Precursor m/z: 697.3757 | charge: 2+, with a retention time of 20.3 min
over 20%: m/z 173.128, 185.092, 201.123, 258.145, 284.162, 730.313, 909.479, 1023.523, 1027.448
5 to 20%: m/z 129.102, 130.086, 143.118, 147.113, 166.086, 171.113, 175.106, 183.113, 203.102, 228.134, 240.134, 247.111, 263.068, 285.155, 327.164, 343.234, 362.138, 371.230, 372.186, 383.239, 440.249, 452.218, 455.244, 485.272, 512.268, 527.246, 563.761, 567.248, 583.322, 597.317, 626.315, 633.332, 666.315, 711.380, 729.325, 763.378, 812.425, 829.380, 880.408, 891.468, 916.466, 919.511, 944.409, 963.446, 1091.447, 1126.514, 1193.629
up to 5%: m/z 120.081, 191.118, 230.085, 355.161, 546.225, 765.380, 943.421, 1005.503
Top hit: SLGLNPTQAEVHK
Probability: 99%
Modifications: none | Chemical formula: C60H100N18O20 | Monoisotopic mass: 1392.7361 Da | Error: +0.5 ppm | Intensity explained: 58% | Bonds covered: 9 of 12 | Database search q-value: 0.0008 | Protein: Myosin-2 essential light chain (Mlc-c, A0A2B4SXG2) | Species: Stylophora pistillata | Precursor neutral mass: 1392.737 Da | Stretches of unproven order: S1-L2, A9-E10, V11-H12
Peak identities: 147.113 is y1+ | 383.239 is y3+ | 583.322 is y5+ | 711.380 is y6+ | 812.425 is y7+ | 909.479 is y8+ | 455.244 is y8++ | 1023.523 is y9+ | 512.268 is y9++ | 1193.629 is y11+ | 597.317 is y11++ | 201.123 is b2+ | 258.145 is b3+ | 371.230 is b4+ | 485.272 is b5+ | 129.102 is y1-H2O+ | 130.086 is y1-NH3+ | 891.468 is y8-H2O+ | 1005.503 is y9-H2O+ | 183.113 is b2-H2O+ | 240.134 is b3-H2O+ | 173.128 is a2+ | 343.234 is a4+ | 143.118 is int. LG-CO | 171.113 is int. LG | 228.134 is int. LN | 285.155 is int. GLN | 327.164 is int. PTQ | 527.246 is int. PTQAE | 626.315 is int. PTQAEV

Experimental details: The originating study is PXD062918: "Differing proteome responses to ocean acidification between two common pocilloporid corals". Derived from Stylophora pistillata. The enzyme used for digestion was trypsin. The fragmentation method was HCD.